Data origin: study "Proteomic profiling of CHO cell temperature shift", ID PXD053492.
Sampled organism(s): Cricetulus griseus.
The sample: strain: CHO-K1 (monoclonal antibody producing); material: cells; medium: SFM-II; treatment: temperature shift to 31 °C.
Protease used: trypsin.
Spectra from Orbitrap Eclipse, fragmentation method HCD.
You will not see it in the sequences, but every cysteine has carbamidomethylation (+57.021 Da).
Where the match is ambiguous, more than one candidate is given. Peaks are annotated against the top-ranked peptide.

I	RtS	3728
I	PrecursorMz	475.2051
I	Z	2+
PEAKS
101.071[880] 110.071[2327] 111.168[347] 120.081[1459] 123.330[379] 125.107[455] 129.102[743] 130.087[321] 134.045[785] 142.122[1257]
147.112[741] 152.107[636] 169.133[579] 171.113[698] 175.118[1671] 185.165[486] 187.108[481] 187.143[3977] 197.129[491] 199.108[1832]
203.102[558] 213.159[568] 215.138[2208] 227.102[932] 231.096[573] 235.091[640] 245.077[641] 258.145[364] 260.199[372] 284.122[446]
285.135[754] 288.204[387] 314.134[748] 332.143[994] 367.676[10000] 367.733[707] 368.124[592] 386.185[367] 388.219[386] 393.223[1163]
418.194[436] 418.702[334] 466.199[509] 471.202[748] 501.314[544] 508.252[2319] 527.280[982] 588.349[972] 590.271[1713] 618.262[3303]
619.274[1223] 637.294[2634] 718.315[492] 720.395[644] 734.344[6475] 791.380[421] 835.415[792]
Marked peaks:
134.05  y1
235.09  y2
332.14  y3
285.14  b2
471.20  b4
618.26  b5
314.13  y3-H2O
227.10  b4-H2O++
386.19  a3
590.27  a5
466.20  p-H2O++
110.07  imm H
120.08  imm F
ID: HFEGFPTD
Confidence: confident
PTMs: none | Chemical formula: C44H56N10O14 | Matched intensity: 22% | Precursor neutral mass: 948.396 Da | Peptide ends: one end was not made by the enzyme